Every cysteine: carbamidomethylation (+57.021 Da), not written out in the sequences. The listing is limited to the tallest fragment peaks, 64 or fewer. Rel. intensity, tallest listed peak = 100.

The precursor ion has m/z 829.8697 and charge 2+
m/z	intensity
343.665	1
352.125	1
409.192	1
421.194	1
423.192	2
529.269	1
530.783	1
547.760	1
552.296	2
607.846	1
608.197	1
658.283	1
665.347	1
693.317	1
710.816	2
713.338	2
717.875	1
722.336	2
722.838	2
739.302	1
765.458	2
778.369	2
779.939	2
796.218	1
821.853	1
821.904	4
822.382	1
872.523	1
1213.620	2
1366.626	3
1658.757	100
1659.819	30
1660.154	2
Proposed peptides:
1. SEEQEEGYRKPSYG [0.60]
Fragment annotation: 423.19 y4 | 710.82 b12++

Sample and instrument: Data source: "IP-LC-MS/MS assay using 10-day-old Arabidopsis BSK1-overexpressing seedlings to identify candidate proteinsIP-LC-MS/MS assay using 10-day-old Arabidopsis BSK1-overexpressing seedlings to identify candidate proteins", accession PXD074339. The biological source of the sample is Arabidopsis thaliana. The sample: material: seedlings; time: 10 days; extract: anti-GFP immunoprecipitation. Digestion protease: trypsin. Instrument = timsTOF Pro; fragmentation = CID.